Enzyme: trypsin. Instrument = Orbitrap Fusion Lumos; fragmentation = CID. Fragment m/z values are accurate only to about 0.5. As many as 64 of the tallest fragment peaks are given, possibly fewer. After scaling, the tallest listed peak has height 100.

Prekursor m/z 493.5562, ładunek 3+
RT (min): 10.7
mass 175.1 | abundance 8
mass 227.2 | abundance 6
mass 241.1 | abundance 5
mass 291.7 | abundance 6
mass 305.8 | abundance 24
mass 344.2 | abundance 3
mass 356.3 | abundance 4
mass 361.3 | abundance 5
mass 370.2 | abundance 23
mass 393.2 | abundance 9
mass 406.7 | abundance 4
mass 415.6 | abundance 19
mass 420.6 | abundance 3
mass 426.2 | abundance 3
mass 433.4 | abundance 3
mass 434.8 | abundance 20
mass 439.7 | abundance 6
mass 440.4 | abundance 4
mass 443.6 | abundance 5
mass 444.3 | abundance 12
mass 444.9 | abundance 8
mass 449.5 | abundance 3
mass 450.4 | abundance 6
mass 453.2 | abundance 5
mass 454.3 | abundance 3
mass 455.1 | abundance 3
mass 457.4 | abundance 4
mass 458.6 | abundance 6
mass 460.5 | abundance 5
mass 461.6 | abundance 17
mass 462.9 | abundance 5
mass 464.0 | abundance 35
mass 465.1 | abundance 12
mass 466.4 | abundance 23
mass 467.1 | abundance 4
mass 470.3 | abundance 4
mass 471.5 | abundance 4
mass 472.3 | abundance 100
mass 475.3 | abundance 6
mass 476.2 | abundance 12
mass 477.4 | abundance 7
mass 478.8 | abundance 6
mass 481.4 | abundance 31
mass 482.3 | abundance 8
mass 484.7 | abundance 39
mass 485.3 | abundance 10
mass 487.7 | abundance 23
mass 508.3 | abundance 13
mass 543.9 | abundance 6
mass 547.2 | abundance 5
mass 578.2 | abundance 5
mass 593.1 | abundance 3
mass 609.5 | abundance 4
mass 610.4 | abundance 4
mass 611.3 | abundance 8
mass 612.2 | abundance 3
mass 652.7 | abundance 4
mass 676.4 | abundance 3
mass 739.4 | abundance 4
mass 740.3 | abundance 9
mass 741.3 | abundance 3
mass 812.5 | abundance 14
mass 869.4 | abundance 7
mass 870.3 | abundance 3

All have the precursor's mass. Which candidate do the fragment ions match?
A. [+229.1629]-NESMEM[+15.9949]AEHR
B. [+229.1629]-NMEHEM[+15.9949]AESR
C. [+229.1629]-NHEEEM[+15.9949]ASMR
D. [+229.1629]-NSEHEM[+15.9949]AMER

C: [+229.1629]-NHEEEM[+15.9949]ASMR. Tally of matched b and y ions: 4 for A, 7 for B, 17 for C and 6 for D.

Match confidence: near certain
Peak labels: {"y1+": 175.1, "y3+": 393.2, "y5+": 611.3, "y6+": 740.3, "y7+": 869.4, "b1+": 344.2, "b2+": 481.4, "b3+": 610.4, "b3++": 305.8, "b4+": 739.4, "b4++": 370.2, "b5++": 434.8, "b6++": 508.3, "b7++": 543.9, "precursor-H2O+++": 487.7, "b2+ isotope": 482.3, "y5+ isotope": 612.2, "y6+ isotope": 741.3, "y7+ isotope": 870.3}